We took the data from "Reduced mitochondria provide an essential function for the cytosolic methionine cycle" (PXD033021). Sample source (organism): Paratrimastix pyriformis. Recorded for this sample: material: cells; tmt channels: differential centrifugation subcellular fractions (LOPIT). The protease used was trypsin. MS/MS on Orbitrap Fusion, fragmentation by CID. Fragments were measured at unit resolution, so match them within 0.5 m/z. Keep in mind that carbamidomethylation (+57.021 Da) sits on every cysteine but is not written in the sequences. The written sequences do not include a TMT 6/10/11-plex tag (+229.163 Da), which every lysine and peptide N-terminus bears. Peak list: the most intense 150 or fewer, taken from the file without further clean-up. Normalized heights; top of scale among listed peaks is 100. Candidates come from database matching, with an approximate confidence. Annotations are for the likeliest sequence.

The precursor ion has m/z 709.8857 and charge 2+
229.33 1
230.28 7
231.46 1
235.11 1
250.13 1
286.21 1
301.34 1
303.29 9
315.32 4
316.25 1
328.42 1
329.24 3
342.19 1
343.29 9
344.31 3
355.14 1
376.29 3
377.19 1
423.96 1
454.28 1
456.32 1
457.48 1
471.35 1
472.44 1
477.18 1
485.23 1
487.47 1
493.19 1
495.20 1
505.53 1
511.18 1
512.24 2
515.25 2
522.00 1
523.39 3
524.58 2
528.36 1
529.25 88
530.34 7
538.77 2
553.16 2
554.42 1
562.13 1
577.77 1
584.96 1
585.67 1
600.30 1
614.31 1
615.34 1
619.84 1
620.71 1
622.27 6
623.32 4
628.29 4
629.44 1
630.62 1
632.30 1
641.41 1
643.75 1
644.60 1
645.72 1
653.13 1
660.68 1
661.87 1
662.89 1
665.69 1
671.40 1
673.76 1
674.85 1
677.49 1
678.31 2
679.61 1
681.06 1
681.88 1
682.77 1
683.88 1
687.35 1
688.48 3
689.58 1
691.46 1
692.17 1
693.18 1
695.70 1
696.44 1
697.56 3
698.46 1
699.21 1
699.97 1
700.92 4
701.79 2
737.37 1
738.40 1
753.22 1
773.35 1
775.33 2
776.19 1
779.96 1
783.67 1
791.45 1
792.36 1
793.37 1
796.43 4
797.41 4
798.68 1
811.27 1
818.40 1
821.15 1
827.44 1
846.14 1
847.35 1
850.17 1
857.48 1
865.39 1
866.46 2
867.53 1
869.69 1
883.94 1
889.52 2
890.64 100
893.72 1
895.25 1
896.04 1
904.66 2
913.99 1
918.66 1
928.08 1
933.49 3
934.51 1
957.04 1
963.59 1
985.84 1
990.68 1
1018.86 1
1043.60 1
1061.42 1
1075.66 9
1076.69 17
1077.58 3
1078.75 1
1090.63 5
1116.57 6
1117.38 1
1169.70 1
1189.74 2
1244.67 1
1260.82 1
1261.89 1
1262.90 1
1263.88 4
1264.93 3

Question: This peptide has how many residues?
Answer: Residue count: 9.

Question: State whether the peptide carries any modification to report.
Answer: No, none.

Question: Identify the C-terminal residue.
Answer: Residue: arginine (R).

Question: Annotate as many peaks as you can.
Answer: {"303.29": "y2", "529.25": "y4", "1090.63": "y8", "329.24": "b1", "628.29": "b3", "775.33": "b4", "890.64": "b5", "1116.57": "b7", "700.92": "precursor-18^2", "530.34": "y4 isotope", "629.44": "b3 isotope", "776.19": "b4 isotope", "1117.38": "b7 isotope"}

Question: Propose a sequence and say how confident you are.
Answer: VWIFDPEQR, probability 0.99

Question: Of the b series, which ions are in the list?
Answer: b1, b3, b4, b5 and b7.